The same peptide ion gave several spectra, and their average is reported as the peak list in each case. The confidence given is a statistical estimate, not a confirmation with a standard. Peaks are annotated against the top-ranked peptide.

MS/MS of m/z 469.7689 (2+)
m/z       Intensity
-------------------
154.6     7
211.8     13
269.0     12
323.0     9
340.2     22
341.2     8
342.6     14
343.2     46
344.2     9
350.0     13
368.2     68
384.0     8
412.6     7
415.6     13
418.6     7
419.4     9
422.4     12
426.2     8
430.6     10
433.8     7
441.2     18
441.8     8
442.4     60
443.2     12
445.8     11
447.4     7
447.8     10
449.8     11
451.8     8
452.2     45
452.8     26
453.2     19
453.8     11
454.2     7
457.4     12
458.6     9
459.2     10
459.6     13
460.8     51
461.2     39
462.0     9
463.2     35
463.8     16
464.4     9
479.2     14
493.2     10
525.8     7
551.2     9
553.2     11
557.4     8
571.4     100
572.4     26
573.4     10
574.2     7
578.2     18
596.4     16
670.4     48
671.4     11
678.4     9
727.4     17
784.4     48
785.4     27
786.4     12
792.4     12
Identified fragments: 343.2 y3 +PVK, 442.4 y4 +V, 571.4 y5 +E, 670.4 y6 +V, 727.4 y7 +G, 784.4 y8 +G, 441.2 y9^2+ +P, 269.0 b4, 368.2 b5 +V, 792.4 b9, 479.2 b6-H2O, 578.2 b7-H2O, 460.8 precursor-H2O^2+, 443.2 y4 M+1, 572.4 y5 M+1, 671.4 y6 M+1, 785.4 y8 M+1
Best hit: GPGGVEVPVK
Confidence: very strong
Cleavages seen: 8 of 9

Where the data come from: organism=Danio rerio. MS/MS fragmentation: CID. Fragment m/z values are accurate only to about 0.5.